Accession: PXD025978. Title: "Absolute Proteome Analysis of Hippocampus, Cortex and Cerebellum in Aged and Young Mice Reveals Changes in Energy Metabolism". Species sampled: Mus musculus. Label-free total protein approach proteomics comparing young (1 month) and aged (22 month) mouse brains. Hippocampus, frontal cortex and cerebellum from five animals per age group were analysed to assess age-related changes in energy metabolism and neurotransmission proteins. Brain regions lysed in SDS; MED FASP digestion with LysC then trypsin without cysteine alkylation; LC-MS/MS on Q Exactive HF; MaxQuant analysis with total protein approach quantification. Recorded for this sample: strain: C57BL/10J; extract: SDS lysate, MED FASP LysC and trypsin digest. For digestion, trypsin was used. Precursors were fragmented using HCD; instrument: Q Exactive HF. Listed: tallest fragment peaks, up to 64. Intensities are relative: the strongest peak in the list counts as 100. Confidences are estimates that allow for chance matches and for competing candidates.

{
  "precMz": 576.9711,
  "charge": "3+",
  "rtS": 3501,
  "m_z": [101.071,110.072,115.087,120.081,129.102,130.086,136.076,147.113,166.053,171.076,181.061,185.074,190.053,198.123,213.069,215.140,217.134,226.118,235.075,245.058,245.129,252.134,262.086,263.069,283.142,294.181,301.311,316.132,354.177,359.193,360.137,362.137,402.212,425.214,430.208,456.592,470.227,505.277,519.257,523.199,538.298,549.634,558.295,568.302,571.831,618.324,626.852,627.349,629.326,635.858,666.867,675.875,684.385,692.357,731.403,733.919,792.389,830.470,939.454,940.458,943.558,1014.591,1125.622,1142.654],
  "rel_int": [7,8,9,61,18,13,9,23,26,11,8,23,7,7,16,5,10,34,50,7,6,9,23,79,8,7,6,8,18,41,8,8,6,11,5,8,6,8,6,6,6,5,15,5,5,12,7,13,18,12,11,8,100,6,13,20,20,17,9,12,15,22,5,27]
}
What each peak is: {"1142.654": "y9", "147.113": "y1", "1014.591": "y8", "129.102": "y1-H2O", "830.470": "y6", "943.558": "y7", "627.349": "y10-NH3²⁺", "130.086": "y1-NH3", "635.858": "y10²⁺", "101.071": "imm. Q", "626.852": "y10-H2O²⁺", "1125.622": "y9-NH3", "571.831": "y9²⁺"}
Putative IDs:
1) DLETQQALQRDRQK, 70%
2) NM[+15.9949]VPQQALVIREGEK selected as M+1, 20%
More than one sequence is compatible with the scan.
Observed mass: 1727.891 Da